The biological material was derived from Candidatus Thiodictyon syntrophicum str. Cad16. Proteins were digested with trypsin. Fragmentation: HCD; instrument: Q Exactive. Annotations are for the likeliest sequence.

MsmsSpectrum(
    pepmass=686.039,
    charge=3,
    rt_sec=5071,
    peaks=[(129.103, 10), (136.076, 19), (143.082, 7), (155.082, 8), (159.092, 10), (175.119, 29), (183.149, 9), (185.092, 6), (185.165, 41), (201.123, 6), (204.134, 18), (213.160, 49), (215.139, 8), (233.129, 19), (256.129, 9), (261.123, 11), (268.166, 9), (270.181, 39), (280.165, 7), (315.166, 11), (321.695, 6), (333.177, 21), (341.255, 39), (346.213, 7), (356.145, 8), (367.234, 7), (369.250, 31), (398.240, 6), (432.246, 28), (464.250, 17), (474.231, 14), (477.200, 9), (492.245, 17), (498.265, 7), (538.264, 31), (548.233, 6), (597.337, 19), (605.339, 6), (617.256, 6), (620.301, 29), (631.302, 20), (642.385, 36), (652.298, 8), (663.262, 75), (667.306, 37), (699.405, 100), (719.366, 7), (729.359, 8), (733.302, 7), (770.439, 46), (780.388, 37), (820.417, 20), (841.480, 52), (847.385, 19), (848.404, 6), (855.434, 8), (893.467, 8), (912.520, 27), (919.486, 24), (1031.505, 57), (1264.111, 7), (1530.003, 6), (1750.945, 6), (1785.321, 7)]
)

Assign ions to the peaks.
204.134: y2 +GK, 333.177: y3 +E, 432.246: y4 +V, 642.385: y6 +PL, 321.695: y6 2+, 699.405: y7 +G, 770.439: y8 +A, 841.480: y9 +A, 912.520: y10 +A, 213.160: b2 +LV, 270.181: b3 +G, 369.250: b4 +V, 1031.505: b10, 129.103: y1-H2O, 315.166: y3-H2O, 185.165: a2, 341.255: a4, 143.082: AA internal, 155.082: GP internal, 233.129: PY-CO internal, 261.123: PY internal, 268.166: GPL internal, 367.234: GPLV internal, 477.200: PYTD internal, 548.233: PYTDA internal, 663.262: PYTDAD internal, 136.076: imm. Y

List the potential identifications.
LVGVPYTDADIAAAGPLVEGK
Probability: 99%